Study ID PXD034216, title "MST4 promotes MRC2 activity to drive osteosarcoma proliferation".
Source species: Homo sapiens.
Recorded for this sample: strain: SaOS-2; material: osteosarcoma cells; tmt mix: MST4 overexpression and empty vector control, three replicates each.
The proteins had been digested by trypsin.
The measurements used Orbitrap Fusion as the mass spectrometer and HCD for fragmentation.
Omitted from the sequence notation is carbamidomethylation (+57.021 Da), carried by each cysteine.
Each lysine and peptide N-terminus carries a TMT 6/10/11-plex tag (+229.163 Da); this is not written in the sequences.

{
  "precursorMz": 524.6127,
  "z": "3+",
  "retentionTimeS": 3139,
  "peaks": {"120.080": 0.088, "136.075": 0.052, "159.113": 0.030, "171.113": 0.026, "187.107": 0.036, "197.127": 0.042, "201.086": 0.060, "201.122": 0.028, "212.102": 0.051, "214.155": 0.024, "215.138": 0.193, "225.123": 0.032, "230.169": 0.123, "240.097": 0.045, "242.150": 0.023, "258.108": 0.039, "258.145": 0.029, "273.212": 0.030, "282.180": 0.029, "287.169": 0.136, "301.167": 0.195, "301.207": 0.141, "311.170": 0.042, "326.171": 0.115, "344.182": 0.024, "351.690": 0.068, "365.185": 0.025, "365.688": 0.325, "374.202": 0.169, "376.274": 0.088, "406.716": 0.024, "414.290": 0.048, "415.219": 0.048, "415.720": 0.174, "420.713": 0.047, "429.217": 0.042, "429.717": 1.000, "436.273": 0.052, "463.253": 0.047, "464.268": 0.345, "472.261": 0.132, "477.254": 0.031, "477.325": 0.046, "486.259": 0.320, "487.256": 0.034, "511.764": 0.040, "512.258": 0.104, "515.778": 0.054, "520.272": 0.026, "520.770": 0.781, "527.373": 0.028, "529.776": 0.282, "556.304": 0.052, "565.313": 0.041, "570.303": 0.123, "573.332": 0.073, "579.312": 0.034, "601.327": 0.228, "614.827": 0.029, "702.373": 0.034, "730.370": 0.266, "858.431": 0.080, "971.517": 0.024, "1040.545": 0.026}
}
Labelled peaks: imm F 120.08, cleaved tag 230.17, b3++ 301.17, y1+ 376.27, y6-H2O++ 477.25, y6++ 486.26, y7-H2O++ 520.77, y7++ 529.78, a3+ 573.33, b3+ 601.33, y6+ 971.52, y7-H2O+ 1040.55
Rank 1: HFSSVM[Oxidation]DFK
Certainty: 45%
Observed mass: 1570.816 Da